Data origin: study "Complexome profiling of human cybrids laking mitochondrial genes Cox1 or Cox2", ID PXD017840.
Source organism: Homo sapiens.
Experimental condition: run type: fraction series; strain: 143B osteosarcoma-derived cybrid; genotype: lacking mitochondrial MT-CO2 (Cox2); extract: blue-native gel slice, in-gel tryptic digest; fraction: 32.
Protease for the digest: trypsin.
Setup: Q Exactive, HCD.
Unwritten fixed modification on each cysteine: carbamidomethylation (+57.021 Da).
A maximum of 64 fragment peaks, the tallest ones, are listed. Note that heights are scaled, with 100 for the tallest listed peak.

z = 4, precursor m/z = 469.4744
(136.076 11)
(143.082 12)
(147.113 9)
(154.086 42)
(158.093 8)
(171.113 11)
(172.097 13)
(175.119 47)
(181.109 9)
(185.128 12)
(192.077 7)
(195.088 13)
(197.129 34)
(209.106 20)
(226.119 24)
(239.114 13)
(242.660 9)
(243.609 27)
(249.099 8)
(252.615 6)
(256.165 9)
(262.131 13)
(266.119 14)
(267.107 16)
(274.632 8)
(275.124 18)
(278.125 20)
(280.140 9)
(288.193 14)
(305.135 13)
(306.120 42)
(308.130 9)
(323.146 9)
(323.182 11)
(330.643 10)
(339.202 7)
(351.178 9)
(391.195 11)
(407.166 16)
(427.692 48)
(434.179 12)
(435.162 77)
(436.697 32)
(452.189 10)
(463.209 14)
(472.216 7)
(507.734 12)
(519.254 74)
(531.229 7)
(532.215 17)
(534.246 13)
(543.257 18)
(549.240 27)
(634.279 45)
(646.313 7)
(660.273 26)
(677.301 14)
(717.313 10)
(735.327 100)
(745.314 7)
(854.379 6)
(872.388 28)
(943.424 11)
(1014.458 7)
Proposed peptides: {"QGHEPQLAAAHTDGASER": "99%"}
Elemental formula: C76H119N27O29 | Monoisotopic mass: 1873.8667 Da | Precursor mass error: +1.0 ppm | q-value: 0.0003 | Species: Homo sapiens
Fragment assignments:
mz,ion
143.082,internal-AA
158.093,a2
175.119,y1
185.128,internal-LA
195.088,internal-GH
226.119,internal-PQ
239.114,internal-HT
249.099,internal-HE-H2O
256.165,internal-LAA
266.119,b5-H2O^2
267.107,internal-HE
275.124,b5^2
280.140,internal-AAH
305.135,b3-H2O
306.120,b3-NH3
323.146,b3
330.643,b6-NH3^2
339.202,internal-PQL
351.178,internal-AAAH
391.195,y3
427.692,y8-H2O^2
434.179,b4-H2O
435.162,b4-NH3
436.697,y8^2
452.189,b4
463.209,y9-H2O^2
472.216,y9^2
507.734,y10^2
519.254,y5
531.229,b5-H2O
532.215,b5-NH3
534.246,y11-H2O^2
543.257,y11^2
549.240,b5
634.279,y6
660.273,b6-NH3
677.301,b6
717.313,y7-H2O
735.327,y7
854.379,y8-H2O
872.388,y8
943.424,y9
1014.458,y10